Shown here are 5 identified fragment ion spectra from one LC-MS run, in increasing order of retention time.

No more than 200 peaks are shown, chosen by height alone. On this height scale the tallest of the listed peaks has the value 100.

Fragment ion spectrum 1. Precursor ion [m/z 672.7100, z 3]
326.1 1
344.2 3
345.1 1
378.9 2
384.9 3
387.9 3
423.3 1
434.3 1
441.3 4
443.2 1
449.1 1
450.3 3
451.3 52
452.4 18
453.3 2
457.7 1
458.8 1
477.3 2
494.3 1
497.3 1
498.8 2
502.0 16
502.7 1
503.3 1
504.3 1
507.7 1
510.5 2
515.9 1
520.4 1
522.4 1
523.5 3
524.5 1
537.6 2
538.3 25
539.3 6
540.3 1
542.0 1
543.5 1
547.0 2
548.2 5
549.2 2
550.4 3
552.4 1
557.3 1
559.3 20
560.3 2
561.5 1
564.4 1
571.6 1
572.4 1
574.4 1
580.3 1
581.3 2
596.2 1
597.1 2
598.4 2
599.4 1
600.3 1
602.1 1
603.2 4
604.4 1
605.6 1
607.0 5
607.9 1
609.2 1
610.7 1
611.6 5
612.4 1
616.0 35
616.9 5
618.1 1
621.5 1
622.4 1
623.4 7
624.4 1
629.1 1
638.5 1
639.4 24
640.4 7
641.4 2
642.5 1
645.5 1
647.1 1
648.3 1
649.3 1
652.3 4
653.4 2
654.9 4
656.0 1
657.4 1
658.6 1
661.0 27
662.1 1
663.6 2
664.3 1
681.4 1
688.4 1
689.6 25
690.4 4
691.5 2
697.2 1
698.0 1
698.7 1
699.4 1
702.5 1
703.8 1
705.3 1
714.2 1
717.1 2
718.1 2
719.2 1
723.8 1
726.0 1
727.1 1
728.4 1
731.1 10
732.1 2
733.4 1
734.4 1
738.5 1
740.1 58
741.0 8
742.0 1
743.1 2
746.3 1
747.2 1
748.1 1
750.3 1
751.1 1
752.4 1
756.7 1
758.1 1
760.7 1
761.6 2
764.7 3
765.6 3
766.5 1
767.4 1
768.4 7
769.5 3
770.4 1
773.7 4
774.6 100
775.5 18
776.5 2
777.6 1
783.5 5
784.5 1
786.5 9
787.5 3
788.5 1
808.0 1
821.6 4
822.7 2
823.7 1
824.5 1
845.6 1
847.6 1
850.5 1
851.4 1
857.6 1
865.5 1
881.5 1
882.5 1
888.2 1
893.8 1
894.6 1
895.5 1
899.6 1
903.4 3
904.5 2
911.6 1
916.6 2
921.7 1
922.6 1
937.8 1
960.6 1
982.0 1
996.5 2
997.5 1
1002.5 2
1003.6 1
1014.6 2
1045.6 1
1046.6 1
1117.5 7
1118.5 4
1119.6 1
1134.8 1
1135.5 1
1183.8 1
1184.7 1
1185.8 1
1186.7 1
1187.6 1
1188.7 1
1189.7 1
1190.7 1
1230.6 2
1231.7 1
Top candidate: [+304.2071]-GN[+0.9840]PTVEVDLFTSK[+304.2071]
Confidence in the match: strong, 95%
Calculated mass: 2015.1072 Da; Species: Homo sapiens; Measured neutral mass: 2015.108 Da
Fragment matches: {"450.3": "y(5)^2", "451.3": "y(1)", "502.0": "b(7)^2", "538.3": "y(2)", "539.3": "y(2) 13C", "550.4": "b(8)-H2O^2", "559.3": "b(8)^2", "607.0": "b(9)-H2O^2", "616.0": "b(9)^2", "639.4": "y(3)", "640.4": "y(3) 13C", "689.6": "b(10)^2", "731.1": "b(11)-H2O^2", "740.1": "b(11)^2", "768.4": "y(4)-H2O", "774.6": "b(12)-H2O^2 or b(5)", "783.5": "b(12)^2", "786.5": "y(4)", "787.5": "y(4) 13C", "903.4": "b(6)", "904.5": "b(6) 13C", "1117.5": "b(8)", "1118.5": "b(8) 13C", "1230.6": "b(9)", "1231.7": "b(9) 13C"}

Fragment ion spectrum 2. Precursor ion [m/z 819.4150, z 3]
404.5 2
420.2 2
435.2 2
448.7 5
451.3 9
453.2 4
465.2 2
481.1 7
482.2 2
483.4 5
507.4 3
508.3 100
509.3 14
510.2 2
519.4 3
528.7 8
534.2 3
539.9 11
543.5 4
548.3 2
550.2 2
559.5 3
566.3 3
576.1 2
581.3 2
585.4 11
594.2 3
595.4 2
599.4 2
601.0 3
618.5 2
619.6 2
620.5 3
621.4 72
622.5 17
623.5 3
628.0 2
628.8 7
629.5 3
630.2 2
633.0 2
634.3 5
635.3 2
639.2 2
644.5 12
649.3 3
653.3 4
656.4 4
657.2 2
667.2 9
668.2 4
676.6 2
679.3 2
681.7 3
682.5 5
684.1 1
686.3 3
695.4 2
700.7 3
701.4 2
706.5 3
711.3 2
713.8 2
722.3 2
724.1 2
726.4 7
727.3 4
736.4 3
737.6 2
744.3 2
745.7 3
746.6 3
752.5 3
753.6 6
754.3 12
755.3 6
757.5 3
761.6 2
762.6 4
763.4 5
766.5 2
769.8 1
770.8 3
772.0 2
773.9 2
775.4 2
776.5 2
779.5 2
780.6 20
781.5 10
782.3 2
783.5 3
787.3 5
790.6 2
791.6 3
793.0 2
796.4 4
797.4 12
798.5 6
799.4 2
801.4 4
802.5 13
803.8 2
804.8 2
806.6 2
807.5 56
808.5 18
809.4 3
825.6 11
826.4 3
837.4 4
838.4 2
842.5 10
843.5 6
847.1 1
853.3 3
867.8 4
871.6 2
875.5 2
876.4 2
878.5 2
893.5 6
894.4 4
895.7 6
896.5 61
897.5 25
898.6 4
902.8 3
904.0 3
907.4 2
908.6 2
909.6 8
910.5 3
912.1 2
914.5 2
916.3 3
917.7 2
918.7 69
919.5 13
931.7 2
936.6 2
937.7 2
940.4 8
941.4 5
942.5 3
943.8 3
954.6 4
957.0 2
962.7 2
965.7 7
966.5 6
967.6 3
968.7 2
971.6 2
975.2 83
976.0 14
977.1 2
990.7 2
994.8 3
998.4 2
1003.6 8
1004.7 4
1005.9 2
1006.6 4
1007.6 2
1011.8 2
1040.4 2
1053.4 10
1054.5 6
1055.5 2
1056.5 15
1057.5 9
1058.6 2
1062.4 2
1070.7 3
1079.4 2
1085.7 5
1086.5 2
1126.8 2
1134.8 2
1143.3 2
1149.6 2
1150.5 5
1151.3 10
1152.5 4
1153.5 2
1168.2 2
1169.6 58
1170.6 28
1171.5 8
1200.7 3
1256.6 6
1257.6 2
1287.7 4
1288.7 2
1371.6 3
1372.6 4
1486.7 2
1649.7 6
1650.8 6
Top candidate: [+304.2071]-DVDYVC[+57.0215]ISDN[+0.9840]YWLGK[+304.2071]
Confidence in the match: strong, 95%
Calculated mass: 2455.2227 Da; Species: Homo sapiens; Measured neutral mass: 2455.223 Da
Fragment matches: {"451.3": "y(1)", "508.3": "y(2)", "509.3": "y(2) 13C", "519.4": "b(2)", "585.4": "b(7)^2", "621.4": "y(3)", "622.5": "y(3) 13C", "634.3": "b(3)", "635.3": "b(3) 13C", "644.5": "y(8)^2", "797.4": "b(4)", "798.5": "b(4) 13C", "807.5": "y(4)", "808.5": "y(4) 13C", "825.6": "b(11)^2", "896.5": "b(5)", "897.5": "b(5) 13C", "909.6": "b(12)-H2O^2", "918.7": "b(12)^2", "975.2": "b(13)^2", "1056.5": "b(6)", "1057.5": "b(6) 13C", "1085.7": "y(6)", "1086.5": "y(6) 13C", "1169.6": "b(7)", "1170.6": "b(7) 13C", "1200.7": "y(7)", "1256.6": "b(8)", "1257.6": "b(8) 13C", "1287.7": "y(8)", "1288.7": "y(8) 13C", "1371.6": "b(9)", "1649.7": "b(11)", "1650.8": "b(11) 13C"}

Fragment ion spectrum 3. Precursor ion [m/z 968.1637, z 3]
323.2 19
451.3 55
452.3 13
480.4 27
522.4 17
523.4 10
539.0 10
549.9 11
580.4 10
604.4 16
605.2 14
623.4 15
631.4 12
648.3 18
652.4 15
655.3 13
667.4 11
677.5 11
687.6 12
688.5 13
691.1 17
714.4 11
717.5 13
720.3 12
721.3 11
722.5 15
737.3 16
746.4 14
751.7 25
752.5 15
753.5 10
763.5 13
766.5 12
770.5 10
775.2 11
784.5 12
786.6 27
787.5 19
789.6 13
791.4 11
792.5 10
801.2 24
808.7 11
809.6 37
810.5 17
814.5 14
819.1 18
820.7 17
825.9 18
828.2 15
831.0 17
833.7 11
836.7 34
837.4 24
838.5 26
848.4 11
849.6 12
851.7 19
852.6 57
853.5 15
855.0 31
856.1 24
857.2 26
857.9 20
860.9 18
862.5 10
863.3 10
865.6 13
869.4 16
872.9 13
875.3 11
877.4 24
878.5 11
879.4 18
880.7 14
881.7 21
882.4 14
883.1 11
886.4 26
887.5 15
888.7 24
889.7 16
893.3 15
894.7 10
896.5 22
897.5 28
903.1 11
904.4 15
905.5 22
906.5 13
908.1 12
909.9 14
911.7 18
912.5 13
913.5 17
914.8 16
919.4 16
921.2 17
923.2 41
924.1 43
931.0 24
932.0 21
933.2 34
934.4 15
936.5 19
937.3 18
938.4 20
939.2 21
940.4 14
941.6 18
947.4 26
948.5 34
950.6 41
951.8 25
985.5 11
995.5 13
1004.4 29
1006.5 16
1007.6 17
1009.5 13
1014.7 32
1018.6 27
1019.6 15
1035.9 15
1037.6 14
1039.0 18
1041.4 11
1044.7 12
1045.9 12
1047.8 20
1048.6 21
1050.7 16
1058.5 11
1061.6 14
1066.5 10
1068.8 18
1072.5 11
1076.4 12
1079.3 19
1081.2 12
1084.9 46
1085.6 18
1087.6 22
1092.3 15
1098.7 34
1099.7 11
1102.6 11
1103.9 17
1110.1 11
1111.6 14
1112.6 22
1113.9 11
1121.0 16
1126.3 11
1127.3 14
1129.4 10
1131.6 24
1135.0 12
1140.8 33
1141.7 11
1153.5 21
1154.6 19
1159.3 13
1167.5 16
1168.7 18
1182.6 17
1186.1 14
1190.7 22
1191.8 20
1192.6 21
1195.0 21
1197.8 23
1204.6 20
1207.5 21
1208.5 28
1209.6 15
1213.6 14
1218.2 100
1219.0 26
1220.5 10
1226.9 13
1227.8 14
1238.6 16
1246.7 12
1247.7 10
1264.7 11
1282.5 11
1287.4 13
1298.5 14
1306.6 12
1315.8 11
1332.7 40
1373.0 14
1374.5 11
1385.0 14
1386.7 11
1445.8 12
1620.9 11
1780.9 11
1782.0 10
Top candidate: [+304.2071]-GSDVANAVLDGADC[+57.0215]IMLSGETAK[+304.2071]
Confidence in the match: strong, 90%
Calculated mass: 2901.4709 Da; Species: Homo sapiens; Measured neutral mass: 2901.469 Da
Fragment matches: {"451.3": "y(1)", "452.3": "y(1) 13C", "522.4": "y(2)", "623.4": "y(3)", "652.4": "b(11)^2", "752.5": "y(4)", "809.6": "y(5)", "810.5": "y(5) 13C", "848.4": "b(6)", "896.5": "y(6)", "919.4": "b(7)", "1009.5": "y(7)", "1018.6": "b(8)", "1019.6": "b(8) 13C", "1047.8": "b(18)^2", "1084.9": "y(18)^2", "1140.8": "y(8) or b(20)^2", "1227.8": "y(21)^2", "1246.7": "b(10)", "1247.7": "b(10) 13C"}

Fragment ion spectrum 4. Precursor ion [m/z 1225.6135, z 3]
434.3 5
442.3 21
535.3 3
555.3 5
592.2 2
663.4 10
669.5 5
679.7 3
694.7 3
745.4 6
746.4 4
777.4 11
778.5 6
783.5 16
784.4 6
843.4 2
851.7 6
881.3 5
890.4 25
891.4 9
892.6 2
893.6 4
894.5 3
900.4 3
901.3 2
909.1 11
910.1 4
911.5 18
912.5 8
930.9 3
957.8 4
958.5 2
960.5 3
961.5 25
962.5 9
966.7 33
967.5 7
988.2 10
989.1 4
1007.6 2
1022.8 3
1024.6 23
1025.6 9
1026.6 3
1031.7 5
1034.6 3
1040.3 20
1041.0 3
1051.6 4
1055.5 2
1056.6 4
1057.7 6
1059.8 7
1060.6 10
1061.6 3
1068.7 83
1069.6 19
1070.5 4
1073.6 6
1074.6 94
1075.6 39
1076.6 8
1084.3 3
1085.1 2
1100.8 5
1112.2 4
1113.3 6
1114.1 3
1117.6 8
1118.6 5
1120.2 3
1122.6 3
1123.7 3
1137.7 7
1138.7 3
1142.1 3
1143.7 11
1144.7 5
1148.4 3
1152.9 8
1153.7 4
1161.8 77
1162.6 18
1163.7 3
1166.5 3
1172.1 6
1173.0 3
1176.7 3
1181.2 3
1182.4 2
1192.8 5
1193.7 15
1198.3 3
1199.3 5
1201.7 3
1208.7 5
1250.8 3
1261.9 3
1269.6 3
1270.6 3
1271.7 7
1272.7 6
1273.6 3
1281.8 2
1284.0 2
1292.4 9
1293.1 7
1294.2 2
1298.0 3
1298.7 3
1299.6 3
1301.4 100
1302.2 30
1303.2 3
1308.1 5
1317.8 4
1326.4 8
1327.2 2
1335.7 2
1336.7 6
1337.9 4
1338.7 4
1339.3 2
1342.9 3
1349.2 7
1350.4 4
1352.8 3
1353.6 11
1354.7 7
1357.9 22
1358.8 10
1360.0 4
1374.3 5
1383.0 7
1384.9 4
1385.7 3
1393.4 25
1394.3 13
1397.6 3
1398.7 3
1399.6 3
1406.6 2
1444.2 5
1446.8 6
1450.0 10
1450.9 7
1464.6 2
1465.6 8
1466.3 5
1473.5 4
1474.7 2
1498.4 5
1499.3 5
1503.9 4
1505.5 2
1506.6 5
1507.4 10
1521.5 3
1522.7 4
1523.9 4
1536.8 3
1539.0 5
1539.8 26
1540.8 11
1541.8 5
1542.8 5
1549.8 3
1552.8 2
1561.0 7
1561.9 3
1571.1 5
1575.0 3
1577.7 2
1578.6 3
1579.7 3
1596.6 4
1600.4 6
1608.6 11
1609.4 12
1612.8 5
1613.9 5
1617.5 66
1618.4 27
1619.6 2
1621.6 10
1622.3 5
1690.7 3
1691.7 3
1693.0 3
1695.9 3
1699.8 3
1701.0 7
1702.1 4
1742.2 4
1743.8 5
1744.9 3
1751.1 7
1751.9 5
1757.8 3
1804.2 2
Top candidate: [+304.2071]-ETGANLAIC[+47.9847]QWGFDDEANHLLLQNNLPAVR
Confidence in the match: strong, 90%
Calculated mass: 3673.8119 Da; Species: Homo sapiens; Measured neutral mass: 3673.819 Da
Fragment matches: {"434.3": "b(1)", "442.3": "y(4)", "535.3": "b(2)", "555.3": "y(5)", "592.2": "b(3)", "663.4": "b(4)", "669.5": "y(6)", "777.4": "b(5)", "778.5": "b(5) 13C", "783.5": "y(7)", "784.4": "y(7) 13C", "890.4": "b(6)", "891.4": "b(6) 13C", "909.1": "y(16)^2", "911.5": "y(8)", "912.5": "y(8) 13C", "961.5": "b(7)", "962.5": "b(7) 13C", "966.7": "y(17)^2", "1024.6": "y(9)", "1025.6": "y(9) 13C", "1040.3": "y(18)^2", "1068.7": "y(19)^2", "1074.6": "b(8)", "1075.6": "b(8) 13C", "1137.7": "y(10)", "1138.7": "y(10) 13C", "1161.8": "y(20)^2", "1250.8": "y(11)", "1301.4": "y(22)^2", "1353.6": "b(10)", "1354.7": "b(10) 13C", "1357.9": "y(23)^2", "1393.4": "y(24)^2", "1450.0": "y(25)^2", "1539.8": "b(11)", "1540.8": "b(11) 13C", "1617.5": "b(26)^2", "1621.6": "y(29)^2", "1743.8": "b(13)", "1744.9": "b(13) 13C"}

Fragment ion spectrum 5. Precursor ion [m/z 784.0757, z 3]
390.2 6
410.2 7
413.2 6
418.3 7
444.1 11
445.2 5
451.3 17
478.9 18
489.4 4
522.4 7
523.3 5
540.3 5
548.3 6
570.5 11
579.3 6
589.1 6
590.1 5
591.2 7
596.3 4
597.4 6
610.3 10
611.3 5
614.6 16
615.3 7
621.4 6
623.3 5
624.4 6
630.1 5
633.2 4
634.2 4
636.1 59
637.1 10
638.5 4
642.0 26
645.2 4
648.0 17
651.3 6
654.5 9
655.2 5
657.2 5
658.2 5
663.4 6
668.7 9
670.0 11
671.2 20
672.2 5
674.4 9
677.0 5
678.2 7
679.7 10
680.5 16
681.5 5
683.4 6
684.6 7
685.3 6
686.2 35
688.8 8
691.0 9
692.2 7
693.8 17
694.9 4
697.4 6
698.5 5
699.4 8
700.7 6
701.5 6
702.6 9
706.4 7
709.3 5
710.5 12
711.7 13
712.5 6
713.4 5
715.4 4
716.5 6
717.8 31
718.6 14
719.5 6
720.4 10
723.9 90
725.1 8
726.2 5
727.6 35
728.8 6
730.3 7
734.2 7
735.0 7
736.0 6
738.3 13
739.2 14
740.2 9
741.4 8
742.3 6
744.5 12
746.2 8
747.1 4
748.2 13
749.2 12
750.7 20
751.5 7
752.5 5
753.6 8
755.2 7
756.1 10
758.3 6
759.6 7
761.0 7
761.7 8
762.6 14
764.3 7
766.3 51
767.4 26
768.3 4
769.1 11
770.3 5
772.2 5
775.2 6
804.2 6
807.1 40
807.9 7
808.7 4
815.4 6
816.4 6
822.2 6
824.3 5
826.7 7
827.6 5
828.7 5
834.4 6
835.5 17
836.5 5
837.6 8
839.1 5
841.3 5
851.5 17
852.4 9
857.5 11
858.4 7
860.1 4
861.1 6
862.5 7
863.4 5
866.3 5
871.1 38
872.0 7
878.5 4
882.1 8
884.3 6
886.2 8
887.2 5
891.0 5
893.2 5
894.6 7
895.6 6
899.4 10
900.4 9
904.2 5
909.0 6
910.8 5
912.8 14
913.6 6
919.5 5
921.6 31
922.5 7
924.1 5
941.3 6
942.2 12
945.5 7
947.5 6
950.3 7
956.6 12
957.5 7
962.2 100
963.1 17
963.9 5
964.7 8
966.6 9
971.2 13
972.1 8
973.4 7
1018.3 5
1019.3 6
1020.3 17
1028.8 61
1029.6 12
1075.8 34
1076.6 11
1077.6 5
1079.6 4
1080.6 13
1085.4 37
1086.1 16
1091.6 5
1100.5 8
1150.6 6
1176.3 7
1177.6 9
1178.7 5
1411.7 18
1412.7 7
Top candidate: [+304.2071]-EYIFVSNIDNLGATVDLY
Confidence in the match: strong, 90%
Calculated mass: 2349.2065 Da; Species: Homo sapiens; Measured neutral mass: 2349.205 Da
Fragment matches: {"410.2": "y(3)", "610.3": "y(5)", "636.1": "b(8)^2", "710.5": "b(3)", "720.4": "y(7)-H2O", "738.3": "y(7)", "750.7": "b(10)^2", "807.1": "b(11)^2", "835.5": "b(12)^2", "851.5": "y(8)", "852.4": "y(8) 13C", "857.5": "b(4)", "858.4": "b(4) 13C", "871.1": "b(13)^2", "921.6": "b(14)^2", "956.6": "b(5)", "957.5": "b(5) 13C", "962.2": "b(15)-H2O^2", "971.2": "b(15)^2", "1028.8": "b(16)^2", "1080.6": "y(10)", "1085.4": "b(17)^2"}

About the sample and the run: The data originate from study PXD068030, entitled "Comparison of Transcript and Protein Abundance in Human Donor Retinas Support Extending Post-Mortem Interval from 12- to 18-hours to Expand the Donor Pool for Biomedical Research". Source species: Homo sapiens. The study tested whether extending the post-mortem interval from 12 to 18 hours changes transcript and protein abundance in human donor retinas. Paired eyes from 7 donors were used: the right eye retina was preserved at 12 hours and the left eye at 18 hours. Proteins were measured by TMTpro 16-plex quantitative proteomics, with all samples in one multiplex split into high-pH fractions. Sample details: material: retina (macular punch inferior to fovea); mixed in multiplex: post-mortem interval 12 h and 18 h, 7 donors; fraction: high pH fraction 26% acetonitrile. Protein cleavage by trypsin. The peptide ions were fragmented by CID; the mass spectrometer was Orbitrap Eclipse. Fragment masses are of low resolution, good to about 0.5 m/z.